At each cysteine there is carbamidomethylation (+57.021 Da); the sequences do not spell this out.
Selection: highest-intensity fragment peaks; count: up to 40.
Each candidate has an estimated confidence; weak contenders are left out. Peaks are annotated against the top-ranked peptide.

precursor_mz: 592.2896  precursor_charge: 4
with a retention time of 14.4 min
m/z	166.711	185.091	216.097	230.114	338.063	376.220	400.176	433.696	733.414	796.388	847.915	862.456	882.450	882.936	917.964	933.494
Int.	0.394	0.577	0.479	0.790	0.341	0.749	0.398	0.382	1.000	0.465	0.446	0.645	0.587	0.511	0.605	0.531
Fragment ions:
733.414  y8
230.114  b3
376.220  y4
862.456  y9
917.964  y19++
882.450  y18++
933.494  y10
216.097  internal TN
796.388  y16++
400.176  b5-H2O
Assignment: TGASTNAATNKGQCAAEGATKGATK
Confidence in the match: good
Lower-ranked matches: nothing close
Mods: only the fixed ones
Precursor error: +0.0 ppm
Matched intensity: 70%

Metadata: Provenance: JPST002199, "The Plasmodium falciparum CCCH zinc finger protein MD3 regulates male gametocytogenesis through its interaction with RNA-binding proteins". Sample details: organism: Plasmodium falciparum. Protease: trypsin. Fragmentation = HCD.